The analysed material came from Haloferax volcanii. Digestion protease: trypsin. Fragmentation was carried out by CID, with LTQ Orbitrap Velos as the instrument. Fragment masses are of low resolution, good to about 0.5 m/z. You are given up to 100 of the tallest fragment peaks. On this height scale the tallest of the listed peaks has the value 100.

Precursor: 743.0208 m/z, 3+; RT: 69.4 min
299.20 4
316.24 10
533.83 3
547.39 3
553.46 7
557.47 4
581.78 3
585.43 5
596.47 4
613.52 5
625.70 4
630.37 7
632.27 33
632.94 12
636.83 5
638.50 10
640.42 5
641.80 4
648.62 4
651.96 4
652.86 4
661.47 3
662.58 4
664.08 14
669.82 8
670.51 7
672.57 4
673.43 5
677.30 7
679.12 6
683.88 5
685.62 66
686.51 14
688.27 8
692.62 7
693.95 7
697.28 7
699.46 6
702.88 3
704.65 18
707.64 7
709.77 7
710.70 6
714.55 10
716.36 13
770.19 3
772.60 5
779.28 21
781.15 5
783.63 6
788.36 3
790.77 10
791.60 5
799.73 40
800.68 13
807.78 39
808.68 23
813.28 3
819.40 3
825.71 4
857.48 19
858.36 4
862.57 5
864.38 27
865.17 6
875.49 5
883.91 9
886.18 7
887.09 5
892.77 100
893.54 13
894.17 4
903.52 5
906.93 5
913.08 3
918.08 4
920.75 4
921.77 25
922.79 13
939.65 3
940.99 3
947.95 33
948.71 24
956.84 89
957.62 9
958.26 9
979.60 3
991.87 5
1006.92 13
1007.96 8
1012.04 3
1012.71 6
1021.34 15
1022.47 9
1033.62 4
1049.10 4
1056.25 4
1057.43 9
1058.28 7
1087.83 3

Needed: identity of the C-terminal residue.
Arginine (R)

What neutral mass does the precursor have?
The neutral mass is 2226.041 Da, from (m/z − 1.00728) × 3.

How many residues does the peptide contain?
Residue count: 18.

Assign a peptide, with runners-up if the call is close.
- WEQGEEVPHVVNFEDRTR (prob. 0.99)

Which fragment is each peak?
547.39 y4
685.62 y11(2+)
799.73 y13(2+)
864.38 y14(2+)
892.77 y15(2+)
956.84 y16(2+)
1021.34 y17(2+)
316.24 b2
630.37 b5

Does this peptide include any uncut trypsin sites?
Missed sites: 1, after R16.

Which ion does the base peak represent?
The ion y15(2+) gives the peak at m/z 892.77; it corresponds to the last 15 residues (GEEVPHVVNFEDRTR), charge 2+.

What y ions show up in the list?
y4, y11, y13, y14, y15, y16 and y17.

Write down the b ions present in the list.
b2 and b5.